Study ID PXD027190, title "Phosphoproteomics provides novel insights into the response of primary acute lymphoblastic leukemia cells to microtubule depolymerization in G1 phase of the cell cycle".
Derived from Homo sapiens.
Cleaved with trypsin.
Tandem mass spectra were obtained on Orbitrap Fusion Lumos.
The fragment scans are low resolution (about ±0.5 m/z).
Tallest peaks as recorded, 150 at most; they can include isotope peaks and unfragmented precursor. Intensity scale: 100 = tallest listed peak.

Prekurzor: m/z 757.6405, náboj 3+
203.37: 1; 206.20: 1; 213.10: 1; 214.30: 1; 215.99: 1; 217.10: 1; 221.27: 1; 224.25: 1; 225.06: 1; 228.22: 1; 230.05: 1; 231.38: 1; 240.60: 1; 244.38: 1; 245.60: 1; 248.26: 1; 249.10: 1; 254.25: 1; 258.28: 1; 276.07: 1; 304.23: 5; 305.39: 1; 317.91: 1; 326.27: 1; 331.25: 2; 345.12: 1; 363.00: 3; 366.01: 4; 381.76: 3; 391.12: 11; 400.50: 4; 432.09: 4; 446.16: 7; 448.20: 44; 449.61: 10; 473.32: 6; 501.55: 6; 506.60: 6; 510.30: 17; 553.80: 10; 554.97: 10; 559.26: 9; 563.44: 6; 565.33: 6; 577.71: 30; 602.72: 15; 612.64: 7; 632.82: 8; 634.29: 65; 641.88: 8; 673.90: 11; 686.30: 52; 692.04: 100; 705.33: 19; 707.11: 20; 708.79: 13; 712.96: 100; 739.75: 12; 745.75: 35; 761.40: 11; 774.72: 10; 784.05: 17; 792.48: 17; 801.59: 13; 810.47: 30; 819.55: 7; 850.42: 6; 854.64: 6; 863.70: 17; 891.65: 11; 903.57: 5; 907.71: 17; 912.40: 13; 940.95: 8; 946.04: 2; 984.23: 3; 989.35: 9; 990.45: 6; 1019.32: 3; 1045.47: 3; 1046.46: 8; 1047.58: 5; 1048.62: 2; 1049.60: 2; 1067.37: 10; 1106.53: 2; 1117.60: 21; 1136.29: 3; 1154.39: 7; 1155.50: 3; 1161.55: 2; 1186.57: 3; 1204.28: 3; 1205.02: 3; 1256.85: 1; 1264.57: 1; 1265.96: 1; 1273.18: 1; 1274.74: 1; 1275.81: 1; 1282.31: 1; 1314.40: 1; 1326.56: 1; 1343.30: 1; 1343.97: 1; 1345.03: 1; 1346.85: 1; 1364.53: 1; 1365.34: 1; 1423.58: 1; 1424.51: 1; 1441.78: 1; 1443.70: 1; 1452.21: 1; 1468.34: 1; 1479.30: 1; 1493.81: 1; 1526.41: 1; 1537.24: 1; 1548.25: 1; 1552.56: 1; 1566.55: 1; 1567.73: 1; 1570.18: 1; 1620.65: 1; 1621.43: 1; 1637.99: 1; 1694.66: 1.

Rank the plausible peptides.
[TMT6plex]-TSFS[Phospho]QEQSC[Carbamidomethyl]DSAGEGSER, highly likely; [TMT6plex]-TS[Phospho]FSQEQSC[Carbamidomethyl]DSAGEGSER, less likely
Too few site-determining ions to place the modification firmly.

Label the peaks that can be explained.
y6 = 634.29, y4 = 448.20, y11^2 = 577.71, b12-H2O^2 = 810.47, b7 = 1117.60, y7 = 705.33, y8 = 792.48, b14-H3PO4^2 = 863.70, b11^2 = 784.05, b7-H3PO4^2 = 510.30, b14^2 = 912.40, y14-H2O^2 = 761.40, b9-H2O^2 = 673.90, y3 = 391.12, b6-H3PO4 or b15-H3PO4^2 = 891.65, b8-H3PO4^2 = 553.80, y10 = 1067.37, b6 = 989.35, y5-H2O or b7^2 = 559.26, y12^2 = 641.88, y12-H2O^2 = 632.82, b15^2 = 940.95, y11 = 1154.39, b12^2 = 819.55, b6 isotope = 990.45, b3 = 565.33, b14-H2O^2 = 903.57, y2 = 304.23, b8-H2O = 1186.57, y11 isotope = 1155.50, b1 = 331.25

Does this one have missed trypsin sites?
None present.

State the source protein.
Rho GTPase-activating protein 12 (ARHGAP12, Q8IWW6), residues 191 to 208.